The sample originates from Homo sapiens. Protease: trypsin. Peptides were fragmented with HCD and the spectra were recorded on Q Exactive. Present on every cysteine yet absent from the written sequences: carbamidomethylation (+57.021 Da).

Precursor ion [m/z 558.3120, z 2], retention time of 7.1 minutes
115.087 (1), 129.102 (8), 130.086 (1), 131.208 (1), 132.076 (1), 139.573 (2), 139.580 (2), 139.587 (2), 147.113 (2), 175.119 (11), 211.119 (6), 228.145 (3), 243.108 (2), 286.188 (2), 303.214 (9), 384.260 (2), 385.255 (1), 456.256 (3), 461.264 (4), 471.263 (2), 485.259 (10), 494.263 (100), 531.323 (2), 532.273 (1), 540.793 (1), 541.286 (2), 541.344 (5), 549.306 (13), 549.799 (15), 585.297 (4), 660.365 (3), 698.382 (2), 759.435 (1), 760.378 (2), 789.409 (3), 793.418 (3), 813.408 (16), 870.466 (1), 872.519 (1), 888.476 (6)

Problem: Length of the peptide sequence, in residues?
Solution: Length: 9 residues.

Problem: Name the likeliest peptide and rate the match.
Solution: ARVEELDRK (prob. 99%)

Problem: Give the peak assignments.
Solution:
129.102,y(1)-H2O
130.086,y(1)-NH3
147.113,y(1)
211.119,b(2)-NH3
228.145,b(2)
286.188,y(2)-NH3
303.214,y(2)
456.256,b(4)
485.259,b(8)^2
531.323,y(4)
549.306,prec-H2O^2
549.799,prec-NH3^2
585.297,b(5)
660.365,y(5)
698.382,b(6)
789.409,y(6)
813.408,b(7)
870.466,y(7)-H2O
888.476,y(7)

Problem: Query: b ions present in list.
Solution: b2, b4, b5, b6, b7 and b8.

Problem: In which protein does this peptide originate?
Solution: Structural maintenance of chromosomes protein 3 (SMC3, Q9UQE7), residues 446 to 454.

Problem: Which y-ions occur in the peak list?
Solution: y1, y2, y4, y5, y6 and y7.